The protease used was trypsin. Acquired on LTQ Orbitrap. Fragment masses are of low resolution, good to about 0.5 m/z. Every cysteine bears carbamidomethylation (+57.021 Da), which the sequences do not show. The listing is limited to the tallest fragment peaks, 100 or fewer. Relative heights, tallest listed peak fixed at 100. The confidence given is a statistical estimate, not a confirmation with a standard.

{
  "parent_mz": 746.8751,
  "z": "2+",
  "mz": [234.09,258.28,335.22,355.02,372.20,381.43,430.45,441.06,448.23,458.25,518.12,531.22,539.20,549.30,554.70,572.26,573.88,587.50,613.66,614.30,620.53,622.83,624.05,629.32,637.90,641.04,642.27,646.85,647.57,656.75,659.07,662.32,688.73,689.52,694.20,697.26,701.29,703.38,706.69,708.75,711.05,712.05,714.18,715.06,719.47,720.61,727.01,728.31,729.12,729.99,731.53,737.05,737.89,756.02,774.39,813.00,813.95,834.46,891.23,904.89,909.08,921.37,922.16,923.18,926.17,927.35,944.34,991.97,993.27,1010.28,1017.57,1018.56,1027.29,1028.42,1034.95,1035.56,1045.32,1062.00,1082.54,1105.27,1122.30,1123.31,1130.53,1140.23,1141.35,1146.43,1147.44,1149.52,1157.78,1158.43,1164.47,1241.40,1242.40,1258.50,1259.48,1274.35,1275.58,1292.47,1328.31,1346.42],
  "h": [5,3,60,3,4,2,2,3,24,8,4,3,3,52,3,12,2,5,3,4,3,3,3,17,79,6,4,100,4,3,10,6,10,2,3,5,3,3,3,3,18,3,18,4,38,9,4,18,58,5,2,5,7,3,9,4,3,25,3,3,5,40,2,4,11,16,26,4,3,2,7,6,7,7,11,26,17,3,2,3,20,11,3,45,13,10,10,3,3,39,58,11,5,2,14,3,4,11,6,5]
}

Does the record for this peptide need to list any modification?
The answer is no.

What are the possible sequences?
SLQENSDGLTITSK (0.99)

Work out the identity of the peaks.
234.09 y2
335.22 y3
441.06 b4-17
448.23 y4
458.25 b4
531.22 y5-18
549.30 y5
572.26 b5
637.90 y12-18^2
646.85 y12^2
659.07 b6
662.32 y6
701.29 y7-18
719.47 y7
720.61 y7 isotope
774.39 b7
834.46 y8
921.37 y9
927.35 b9-17
944.34 b9
1028.42 b10-17
1035.56 y10
1045.32 b10
1146.43 y11-18
1158.43 b11
1164.47 y11
1241.40 b12-18
1259.48 b12
1275.58 y12-17
1292.47 y12